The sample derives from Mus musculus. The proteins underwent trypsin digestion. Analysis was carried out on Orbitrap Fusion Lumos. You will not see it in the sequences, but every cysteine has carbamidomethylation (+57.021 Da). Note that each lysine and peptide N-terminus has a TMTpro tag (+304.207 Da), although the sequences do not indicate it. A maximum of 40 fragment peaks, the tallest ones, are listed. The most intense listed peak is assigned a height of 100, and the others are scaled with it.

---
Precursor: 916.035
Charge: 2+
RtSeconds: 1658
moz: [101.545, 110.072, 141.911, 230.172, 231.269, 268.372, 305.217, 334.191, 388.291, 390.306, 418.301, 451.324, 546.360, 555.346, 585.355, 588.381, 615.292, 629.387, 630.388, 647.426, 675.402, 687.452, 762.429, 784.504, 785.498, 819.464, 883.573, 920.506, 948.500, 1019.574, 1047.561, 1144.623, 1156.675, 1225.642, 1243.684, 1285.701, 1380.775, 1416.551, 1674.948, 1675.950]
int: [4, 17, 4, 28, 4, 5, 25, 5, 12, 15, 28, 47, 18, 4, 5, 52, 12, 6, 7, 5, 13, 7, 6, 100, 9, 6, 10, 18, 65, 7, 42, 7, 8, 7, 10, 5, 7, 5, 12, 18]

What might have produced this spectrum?
LQESGEVPVHK
Posterior probability: 0.99

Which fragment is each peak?
451.324: y1; 588.381: y2; 687.452: y3; 784.504: y4; 883.573: y5; 1156.675: y8; 1285.701: y9; 418.301: b1; 546.360: b2; 675.402: b3; 762.429: b4; 819.464: b5; 948.500: b6; 1047.561: b7; 1144.623: b8; 1243.684: b9; 390.306: a1; 920.506: a6; 1019.574: a7; 334.191: PVH internal; 110.072: H immonium; 305.217: whole tag

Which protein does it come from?
Protein lin-7 homolog A (Lin7a, Q8JZS0), residues 39 to 49.